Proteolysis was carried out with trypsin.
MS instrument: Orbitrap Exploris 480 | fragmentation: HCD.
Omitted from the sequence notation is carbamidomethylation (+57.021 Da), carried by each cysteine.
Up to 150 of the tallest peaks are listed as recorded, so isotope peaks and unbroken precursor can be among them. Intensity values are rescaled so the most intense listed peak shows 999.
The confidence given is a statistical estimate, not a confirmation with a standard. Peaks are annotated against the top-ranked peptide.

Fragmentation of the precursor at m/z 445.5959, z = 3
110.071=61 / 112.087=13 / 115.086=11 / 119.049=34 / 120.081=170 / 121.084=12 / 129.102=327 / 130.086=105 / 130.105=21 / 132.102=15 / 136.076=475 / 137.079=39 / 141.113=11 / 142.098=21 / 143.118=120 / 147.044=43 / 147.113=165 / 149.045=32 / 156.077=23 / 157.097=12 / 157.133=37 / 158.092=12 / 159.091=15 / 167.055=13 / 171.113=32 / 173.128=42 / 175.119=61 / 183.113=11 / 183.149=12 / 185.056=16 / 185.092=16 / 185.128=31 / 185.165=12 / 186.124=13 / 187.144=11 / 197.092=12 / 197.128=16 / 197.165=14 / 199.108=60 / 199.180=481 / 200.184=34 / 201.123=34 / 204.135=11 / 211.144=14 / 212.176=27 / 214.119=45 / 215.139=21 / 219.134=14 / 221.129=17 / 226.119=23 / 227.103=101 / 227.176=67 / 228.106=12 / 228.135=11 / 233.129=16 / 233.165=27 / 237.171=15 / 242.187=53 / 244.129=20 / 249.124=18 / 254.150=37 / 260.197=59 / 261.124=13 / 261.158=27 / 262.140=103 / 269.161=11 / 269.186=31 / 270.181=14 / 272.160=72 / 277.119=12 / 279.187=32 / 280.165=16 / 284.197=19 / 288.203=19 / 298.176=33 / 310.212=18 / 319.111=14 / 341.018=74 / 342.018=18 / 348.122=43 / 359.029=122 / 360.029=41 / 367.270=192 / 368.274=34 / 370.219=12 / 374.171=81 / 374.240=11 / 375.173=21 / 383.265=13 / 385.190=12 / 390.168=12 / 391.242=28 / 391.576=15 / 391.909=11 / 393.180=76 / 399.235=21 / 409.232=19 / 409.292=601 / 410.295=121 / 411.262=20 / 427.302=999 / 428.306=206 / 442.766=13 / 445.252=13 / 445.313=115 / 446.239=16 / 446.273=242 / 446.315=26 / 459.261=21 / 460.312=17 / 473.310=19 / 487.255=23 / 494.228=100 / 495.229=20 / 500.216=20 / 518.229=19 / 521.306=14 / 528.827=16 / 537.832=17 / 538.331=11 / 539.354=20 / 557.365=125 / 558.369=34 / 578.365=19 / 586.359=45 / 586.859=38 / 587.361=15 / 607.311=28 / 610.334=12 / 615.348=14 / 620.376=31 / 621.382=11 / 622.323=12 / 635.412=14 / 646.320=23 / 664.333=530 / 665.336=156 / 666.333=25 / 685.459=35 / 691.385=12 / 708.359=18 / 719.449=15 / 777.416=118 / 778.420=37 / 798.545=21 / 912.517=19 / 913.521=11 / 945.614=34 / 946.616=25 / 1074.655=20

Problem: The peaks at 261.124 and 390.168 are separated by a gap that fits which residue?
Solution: They sit 129.044 apart, and that matches glutamate (E) (residue mass 129.043).

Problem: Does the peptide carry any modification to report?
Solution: No reportable modification.

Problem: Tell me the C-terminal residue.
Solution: The residue is lysine (K).

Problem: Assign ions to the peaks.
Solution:
- imm(Y), 136.076
- y1-H2O, 129.102
- imm(F), 120.081
- y1, 147.113
- y5, 557.365
- y1-NH3, 130.086
- y2, 260.197
- y2-H2O, 242.187
- y10 2+, 586.359
- imm(Y) M+1, 137.079
- y10 2+ M+1, 586.859
- y6, 685.459
- y8, 945.614
- y5 M+1, 558.369
- y5 2+, 279.187
- y10 3+, 391.242
- y8 M+1, 946.616
- y7, 798.545
- y1-H2O M+1, 130.105
- y5-H2O, 539.354
- y9, 1074.655
- y8 2+, 473.310
- y9 2+, 537.832
- y4, 460.312
- y9-H2O 2+, 528.827
- a2, 233.129
- y10 3+ M+1, 391.576
- y10 2+ M+2, 587.361
- y5-H2O 2+, 270.181
- b2, 261.124
- b3, 390.168
- imm(F) M+1, 121.084
- y9 2+ M+1, 538.331
- y10 3+ M+2, 391.909
- y3 2+, 187.144

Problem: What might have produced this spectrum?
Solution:
  YPEFLKPSIIK, 0.99